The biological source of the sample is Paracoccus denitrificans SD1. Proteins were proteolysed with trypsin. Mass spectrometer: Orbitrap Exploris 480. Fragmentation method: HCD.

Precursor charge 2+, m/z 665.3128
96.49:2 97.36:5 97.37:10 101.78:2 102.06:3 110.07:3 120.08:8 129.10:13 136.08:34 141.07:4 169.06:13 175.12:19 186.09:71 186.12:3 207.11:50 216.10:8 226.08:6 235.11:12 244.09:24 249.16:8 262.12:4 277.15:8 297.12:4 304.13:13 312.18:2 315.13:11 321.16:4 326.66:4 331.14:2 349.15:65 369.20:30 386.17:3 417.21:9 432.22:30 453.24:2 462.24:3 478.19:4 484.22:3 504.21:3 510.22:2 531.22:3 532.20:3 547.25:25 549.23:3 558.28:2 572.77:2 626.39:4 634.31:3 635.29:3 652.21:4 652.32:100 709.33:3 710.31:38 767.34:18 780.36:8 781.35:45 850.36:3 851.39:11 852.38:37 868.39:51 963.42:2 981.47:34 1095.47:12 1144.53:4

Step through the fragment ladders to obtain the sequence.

Precursor m/z 665.3128 at 2+ works out to 1328.611 Da neutral mass.

The y ladder begins at 19.018 (water plus a proton) and is read from the C-terminus:
y1 175.12: +156.10 = R
y2 312.18: +137.06 = H
y3 369.20: +57.02 = G
y4 484.22: +115.02 = D
y6 652.32: +168.10 = possibly A + P
y7 767.34: +115.02 = D
y8 868.39: +101.05 = T
MH+ exceeds the last y ion by 461.23, corresponding to a gap (residues unknown)

b series read N-terminus first; origin at a proton (1.007):
b2 186.09: +185.08 = possibly A + N, or G + Q
b3 349.15: +163.06 = Y
b4 462.24: +113.09 = L/I

These steps get as far as (185.08 Da)YLTD(168.10 Da)DGHR, leaving the gaps open. L = Leu or Ile.

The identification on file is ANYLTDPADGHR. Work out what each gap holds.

Gap 185.08 -> AN (185.080)
Gap 168.10 -> PA (168.090)
Total: 1328.611 Da calculated, 1328.611 Da from the precursor.

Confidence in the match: very high, 99%
Marked peaks:
| m/z | ion |
|---|---|
| 110.07 | H immonium |
| 136.08 | Y immonium |
| 169.06 | b2-NH3 |
| 175.12 | y1 |
| 186.09 | b2 |
| 244.09 | internal-ADG |
| 249.16 | internal-YL-CO |
| 277.15 | internal-YL |
| 312.18 | y2 |
| 321.16 | a3 |
| 326.66 | y6^2 |
| 331.14 | b3-H2O |
| 349.15 | b3 |
| 369.20 | y3 |
| 462.24 | b4 |
| 484.22 | y4 |
| 572.77 | y10^2 |
| 634.31 | y6-H2O |
| 635.29 | y6-NH3 |
| 652.32 | y6 |
| 767.34 | y7 |
| 868.39 | y8 |
Further peaks fit a co-eluting peptide: SFNEAAYNGAER (2+), giving b2 235.11, y4 432.22, b4 478.19, b5 549.23, y6 709.33, y7 780.36